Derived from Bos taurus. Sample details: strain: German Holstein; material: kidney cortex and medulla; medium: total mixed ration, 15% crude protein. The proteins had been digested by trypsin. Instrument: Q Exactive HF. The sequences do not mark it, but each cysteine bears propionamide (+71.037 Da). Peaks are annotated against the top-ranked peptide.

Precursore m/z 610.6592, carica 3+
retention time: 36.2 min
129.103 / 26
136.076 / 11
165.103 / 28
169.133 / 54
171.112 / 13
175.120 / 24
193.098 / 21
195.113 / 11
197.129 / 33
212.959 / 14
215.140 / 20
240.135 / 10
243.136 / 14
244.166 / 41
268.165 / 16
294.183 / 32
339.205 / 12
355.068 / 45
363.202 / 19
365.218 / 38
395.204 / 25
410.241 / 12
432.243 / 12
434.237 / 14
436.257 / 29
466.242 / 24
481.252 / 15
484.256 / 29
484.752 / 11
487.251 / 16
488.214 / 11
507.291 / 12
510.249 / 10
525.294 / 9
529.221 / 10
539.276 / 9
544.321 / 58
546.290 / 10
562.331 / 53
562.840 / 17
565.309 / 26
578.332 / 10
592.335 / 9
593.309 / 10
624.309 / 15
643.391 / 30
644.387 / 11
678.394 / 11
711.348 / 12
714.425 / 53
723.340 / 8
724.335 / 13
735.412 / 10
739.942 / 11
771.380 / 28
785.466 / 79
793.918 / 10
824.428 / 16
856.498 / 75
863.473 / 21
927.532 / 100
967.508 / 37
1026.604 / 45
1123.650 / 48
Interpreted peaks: 244.166 y2+ | 967.508 y9+ | 484.256 y9++ | 771.380 y7+ | 565.309 b6+ | 129.103 y1-H2O+ | 395.204 b4+ | 466.242 b5+ | 863.473 b9+ | 487.251 y5+ | 624.309 y6+ | 432.243 b9++ | 678.394 b7+ | 735.412 b8+ | 240.135 b3-H2O+ | 793.918 b16++ | 539.276 y10-H2O++
Assignment: ASVHAVLGQPVFHGGEPK
Posterior probability: 99%
Modified residues: none
Calculated monoisotopic mass: 1828.9584 Da
Share of listed intensity explained: 23%
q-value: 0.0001
From protein: Acyl-CoA thioesterase 4 (DNAL1, F1MS49)
Location: 372-389
Protein's organism: Bos taurus
Precursor neutral mass: 1828.956 Da
Residues the ladder does not order: A1-H4, P10-V11, G14-E16, P17-K18